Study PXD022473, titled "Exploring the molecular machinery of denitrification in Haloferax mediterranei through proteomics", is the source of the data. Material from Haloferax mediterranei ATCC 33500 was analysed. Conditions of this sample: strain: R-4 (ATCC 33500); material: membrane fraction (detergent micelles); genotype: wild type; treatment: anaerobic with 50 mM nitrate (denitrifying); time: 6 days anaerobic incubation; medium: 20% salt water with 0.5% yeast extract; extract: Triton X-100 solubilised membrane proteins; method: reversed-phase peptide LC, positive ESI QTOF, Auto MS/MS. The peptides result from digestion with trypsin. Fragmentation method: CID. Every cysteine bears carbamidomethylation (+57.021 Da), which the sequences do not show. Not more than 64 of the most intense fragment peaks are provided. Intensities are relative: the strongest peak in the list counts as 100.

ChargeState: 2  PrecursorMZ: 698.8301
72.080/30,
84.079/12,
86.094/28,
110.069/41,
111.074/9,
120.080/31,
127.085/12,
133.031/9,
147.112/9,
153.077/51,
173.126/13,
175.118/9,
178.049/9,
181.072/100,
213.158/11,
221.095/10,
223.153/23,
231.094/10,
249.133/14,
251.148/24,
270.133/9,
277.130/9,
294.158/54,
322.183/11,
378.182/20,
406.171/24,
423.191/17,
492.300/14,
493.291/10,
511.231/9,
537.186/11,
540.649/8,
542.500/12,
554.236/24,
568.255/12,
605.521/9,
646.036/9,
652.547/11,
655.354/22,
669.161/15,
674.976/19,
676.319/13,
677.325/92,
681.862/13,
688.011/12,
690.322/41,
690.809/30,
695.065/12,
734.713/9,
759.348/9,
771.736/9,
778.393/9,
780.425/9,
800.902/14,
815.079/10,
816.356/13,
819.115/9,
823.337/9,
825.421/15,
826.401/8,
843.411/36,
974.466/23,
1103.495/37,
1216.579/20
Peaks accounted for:
- y1, 175.118
- y2, 322.183
- y4, 492.300
- y5, 655.354
- y7, 843.411
- y8, 974.466
- y9, 1103.495
- y10, 1216.579
- b1, 181.072
- b2, 294.158
- b3, 423.191
- b4, 554.236
- y7-NH3, 826.401
- a1, 153.077
- precursor-NH3²⁺, 690.322
- imm(L/I), 86.094
- imm(H), 110.069
- imm(F), 120.080
- imm(H) iso1, 111.074
Peptide matches:
#1 (carb)-HIEMGMYGIFR: probable
Modified residues: carbamylation on the N-terminus; Molecular formula: C62H93N17O16S2; Mass error: +2.1 ppm; Intensity explained: 47%; Bonds covered: 8 of 10; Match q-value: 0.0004; Taxon: Haloferax mediterranei